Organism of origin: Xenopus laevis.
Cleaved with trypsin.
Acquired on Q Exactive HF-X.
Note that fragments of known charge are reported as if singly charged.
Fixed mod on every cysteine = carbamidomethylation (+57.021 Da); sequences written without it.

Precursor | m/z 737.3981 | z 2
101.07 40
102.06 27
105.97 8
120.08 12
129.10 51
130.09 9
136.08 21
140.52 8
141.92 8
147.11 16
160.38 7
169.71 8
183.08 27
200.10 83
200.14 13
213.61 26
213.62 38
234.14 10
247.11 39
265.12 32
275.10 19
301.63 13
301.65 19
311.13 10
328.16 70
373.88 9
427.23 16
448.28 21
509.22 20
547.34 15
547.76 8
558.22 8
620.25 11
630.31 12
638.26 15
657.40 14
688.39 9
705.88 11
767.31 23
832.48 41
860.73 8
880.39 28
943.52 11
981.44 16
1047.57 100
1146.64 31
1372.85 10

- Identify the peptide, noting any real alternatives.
  AQQVSQGLDVLTSK
Conf.: 0.99
Close rivals: none close

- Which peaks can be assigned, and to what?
  147.11 → y1
234.14 → y2
448.28 → y4
547.34 → y5
832.48 → y8
1047.57 → y10
1146.64 → y11
200.10 → b2
328.16 → b3
427.23 → b4
129.10 → y1-H2O
130.09 → y1-NH3
183.08 → b2-NH3
311.13 → b3-NH3
101.07 → immonium Q